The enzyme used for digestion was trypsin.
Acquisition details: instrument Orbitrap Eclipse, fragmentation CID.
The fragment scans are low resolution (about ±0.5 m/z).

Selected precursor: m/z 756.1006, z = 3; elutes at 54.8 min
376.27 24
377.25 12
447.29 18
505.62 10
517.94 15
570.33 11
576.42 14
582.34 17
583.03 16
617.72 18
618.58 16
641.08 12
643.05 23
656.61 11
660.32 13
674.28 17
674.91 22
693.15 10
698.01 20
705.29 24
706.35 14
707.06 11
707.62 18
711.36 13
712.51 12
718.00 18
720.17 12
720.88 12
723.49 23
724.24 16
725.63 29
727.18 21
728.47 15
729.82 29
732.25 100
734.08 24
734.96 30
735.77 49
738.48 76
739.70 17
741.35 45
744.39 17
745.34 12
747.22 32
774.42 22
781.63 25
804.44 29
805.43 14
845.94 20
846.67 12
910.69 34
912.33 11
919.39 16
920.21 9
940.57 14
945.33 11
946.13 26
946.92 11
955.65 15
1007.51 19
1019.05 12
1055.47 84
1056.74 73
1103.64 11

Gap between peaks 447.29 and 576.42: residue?
Here the gap is 129.13, a match for glutamate (E) with its residue mass of 129.04.

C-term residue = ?
K, that is, lysine.

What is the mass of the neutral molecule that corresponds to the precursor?
(m/z − 1.00728) × 3 = 2265.280 Da.

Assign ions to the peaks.
y1 (376.27), y2 (447.29), y3 (576.42), y4 (705.29), y5 (804.44), y6 (919.39), y8 (1103.64), b5²⁺ (517.94), b6²⁺ (582.34), b9²⁺ (732.25), b10²⁺ (781.63), b11²⁺ (845.94), b12²⁺ (910.69), y4 M+1 (706.35), y5 M+1 (805.43), y6 M+1 (920.21)

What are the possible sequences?
(+229.16)-FSNK(+229.16)VEAIDVEEAK(+229.16)
Estimated confidence: 99%